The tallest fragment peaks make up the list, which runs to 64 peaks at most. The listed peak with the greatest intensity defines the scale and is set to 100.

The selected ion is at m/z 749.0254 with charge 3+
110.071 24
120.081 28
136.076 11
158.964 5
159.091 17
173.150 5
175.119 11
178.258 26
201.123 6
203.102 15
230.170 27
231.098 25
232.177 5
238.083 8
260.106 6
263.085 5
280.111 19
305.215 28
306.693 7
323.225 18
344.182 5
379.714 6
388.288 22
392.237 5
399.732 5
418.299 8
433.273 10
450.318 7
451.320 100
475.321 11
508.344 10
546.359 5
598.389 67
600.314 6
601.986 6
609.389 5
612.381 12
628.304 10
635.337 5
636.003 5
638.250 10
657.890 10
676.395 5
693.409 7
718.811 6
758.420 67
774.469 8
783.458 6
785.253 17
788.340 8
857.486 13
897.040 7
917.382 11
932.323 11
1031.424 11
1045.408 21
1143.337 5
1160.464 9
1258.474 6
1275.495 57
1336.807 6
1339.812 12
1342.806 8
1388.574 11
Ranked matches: {"TELFHC(cam)ENEDLVC(cam)FK(tmtpro)": 0.99}
Mods: carbamidomethylation on C6, carbamidomethylation on C13 and a TMTpro tag on K15
Monoisotopic mass: 2244.0516 Da
Mass error: +1.2 ppm
Matched intensity: 56%
Bonds covered: 12 of 14
From protein: Adenosine 5'-monophosphoramidase HINT3 (Hint3, Q9CPS6)
Protein positions: 44-58
Taxon: Mus musculus
Neutral mass: 2244.054 Da
Residues the ladder does not order: T1-E2, F4-H5
Annotation: y1 (451.32), y2 (598.39), y3 (758.42), y3++ (379.71), y4 (857.49), b2 (231.10), b3 (344.18), b5 (628.30), b6 (788.34), b7 (917.38), b8 (1031.42), b9 (1160.46), b10 (1275.50), b10++ (638.25), b11 (1388.57), b10-NH3 (1258.47), a2 (203.10), a5 (600.31), internal VC(cam) (260.11), imm. H (110.07), imm. F (120.08), intact tag (305.22)

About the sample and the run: The specimen is from Mus musculus. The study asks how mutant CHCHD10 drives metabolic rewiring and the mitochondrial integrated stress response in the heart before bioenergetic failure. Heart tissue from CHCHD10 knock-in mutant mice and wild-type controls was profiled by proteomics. Recorded for this sample: material: heart. Peptides were generated by digestion with trypsin. Fragmentation was carried out by HCD, with Orbitrap Fusion Lumos as the instrument.